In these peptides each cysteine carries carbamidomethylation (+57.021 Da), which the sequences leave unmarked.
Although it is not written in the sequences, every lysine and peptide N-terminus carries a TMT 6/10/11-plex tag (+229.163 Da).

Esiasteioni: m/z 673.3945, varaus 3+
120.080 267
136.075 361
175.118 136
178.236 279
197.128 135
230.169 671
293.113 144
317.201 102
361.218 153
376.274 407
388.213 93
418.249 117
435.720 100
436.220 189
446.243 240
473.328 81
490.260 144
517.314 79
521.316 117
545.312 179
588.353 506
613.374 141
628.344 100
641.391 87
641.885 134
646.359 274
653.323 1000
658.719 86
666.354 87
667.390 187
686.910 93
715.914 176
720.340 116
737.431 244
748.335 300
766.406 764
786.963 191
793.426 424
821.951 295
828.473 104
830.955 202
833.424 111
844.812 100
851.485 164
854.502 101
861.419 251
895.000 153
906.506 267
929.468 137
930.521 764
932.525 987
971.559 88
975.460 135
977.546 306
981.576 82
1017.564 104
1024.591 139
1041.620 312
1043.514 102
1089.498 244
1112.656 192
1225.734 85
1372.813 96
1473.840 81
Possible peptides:
1. SEVTFLAPVTRPDK 99%
Modified residues: only the fixed ones
Calculated monoisotopic mass: 2017.1614 Da
Error: +0.1 ppm
Explained intensity: 46%
Bond coverage: 9 of 13
From protein: Fumarylacetoacetase-like C-terminal domain-containing protein (FAHD2A, A0ABI7Y0I2)
Order not shown by the fragments: P8-R11, P12-D13
Labelled peaks:
120.08: immonium F
197.13: PV internal
230.17: intact tag
317.20: b1
376.27: y1
418.25: a2
446.24: b2
517.31: a3
521.32: y7 2+
545.31: b3
588.35: y3
613.37: y9 2+
628.34: b4-H2O
646.36: b4
666.35: PVTRPD internal
667.39: precursor-H2O 3+
686.91: y10 2+
715.91: b11 2+
737.43: y11 2+
786.96: y12 2+
793.43: b5
821.95: b13 2+
828.47: y5-NH3
851.49: y13 2+
906.51: b6
977.55: b7
1024.59: y7-NH3
1041.62: y7
1112.66: y8
1225.73: y9
1372.81: y10

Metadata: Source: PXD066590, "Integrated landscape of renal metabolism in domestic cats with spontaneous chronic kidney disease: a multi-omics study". The sample was prepared from Felis catus. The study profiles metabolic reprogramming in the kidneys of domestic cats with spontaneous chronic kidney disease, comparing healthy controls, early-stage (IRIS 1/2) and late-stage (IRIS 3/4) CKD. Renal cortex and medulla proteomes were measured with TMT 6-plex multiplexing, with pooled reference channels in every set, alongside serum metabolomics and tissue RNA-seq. Sample details: material: kidney medulla. Protein cleavage by trypsin. The instrument was Orbitrap Fusion Lumos.